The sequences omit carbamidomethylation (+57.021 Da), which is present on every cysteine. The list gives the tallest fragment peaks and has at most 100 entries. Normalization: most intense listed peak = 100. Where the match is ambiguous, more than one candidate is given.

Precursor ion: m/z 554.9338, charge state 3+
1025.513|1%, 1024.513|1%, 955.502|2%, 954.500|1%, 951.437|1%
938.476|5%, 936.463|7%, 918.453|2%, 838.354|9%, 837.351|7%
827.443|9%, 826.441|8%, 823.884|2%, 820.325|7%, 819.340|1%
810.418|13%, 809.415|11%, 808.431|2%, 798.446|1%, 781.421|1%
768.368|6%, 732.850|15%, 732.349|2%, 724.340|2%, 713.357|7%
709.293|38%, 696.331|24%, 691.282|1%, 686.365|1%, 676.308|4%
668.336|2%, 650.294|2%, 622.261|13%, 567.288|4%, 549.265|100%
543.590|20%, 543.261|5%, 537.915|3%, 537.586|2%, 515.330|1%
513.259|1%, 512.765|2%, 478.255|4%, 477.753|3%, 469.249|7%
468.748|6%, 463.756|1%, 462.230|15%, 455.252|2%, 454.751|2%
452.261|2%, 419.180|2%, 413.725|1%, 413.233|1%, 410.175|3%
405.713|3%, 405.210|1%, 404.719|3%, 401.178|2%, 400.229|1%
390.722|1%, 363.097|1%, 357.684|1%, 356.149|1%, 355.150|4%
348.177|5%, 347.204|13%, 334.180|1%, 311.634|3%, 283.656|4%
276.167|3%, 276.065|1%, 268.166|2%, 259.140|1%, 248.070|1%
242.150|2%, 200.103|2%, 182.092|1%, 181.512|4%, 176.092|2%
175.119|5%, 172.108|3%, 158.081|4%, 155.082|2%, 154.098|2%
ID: QAIRDELQSCDATR
ID confidence: 0.99
Elemental formula: C65H111N23O26S; Precursor error: +0.3 ppm; Bond coverage: 9 of 13; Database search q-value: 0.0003; Organism: Chlamydomonas reinhardtii; Observed mass: 1661.780 Da
Fragment ions: a2 at 172.108 | y1 at 175.119 | b2-H2O at 182.092 | b2 at 200.103 | LQ internal at 242.150 | SC internal at 248.070 | y2-NH3 at 259.140 | CD internal at 276.065 | y2 at 276.167 | b5-H2O++ at 283.656 | y5++ at 311.634 | y3 at 347.204 | b6-H2O++ at 348.177 | y6++ at 355.150 | SCD internal at 363.097 | RDE internal at 401.178 | b7-H2O++ at 404.719 | b7-NH3++ at 405.210 | y7-H2O++ at 410.175 | b7++ at 413.725 | y7++ at 419.180 | b4-NH3 at 452.261 | y4 at 462.230 | b8-H2O++ at 468.748 | b8-H2O++ iso1 at 469.249 | b8++ at 477.753 | b5-NH3 at 567.288 | y5 at 622.261 | y6-H2O at 691.282 | b6-NH3 at 696.331 | y6 at 709.293 | b6 at 713.357 | y12++ at 732.349 | a7 at 798.446 | b7-H2O at 808.431 | b7-NH3 at 809.415 | y7-H2O at 819.340 | y7-NH3 at 820.325 | b7 at 826.441 | y7 at 837.351 | b8 at 954.500 | b9-NH3 at 1024.513 | b9-NH3 iso1 at 1025.513

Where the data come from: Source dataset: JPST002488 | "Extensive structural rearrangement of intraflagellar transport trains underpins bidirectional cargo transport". organism=Chlamydomonas reinhardtii. Conditions of this sample: strain: CC-4422 (dhc1b-3, mt+); genotype: dhc1b-3 temperature-sensitive dynein-2 heavy chain mutant; material: cilia; treatment: 34 °C for 10 hours, in situ DSSO cross-linking; medium: Tris-acetate-phosphate (TAP); extract: DSSO cross-linked peptides, size exclusion chromatography fraction; fraction: SEC B12. The digest was prepared with trypsin. The mass spectrometer was Orbitrap Eclipse.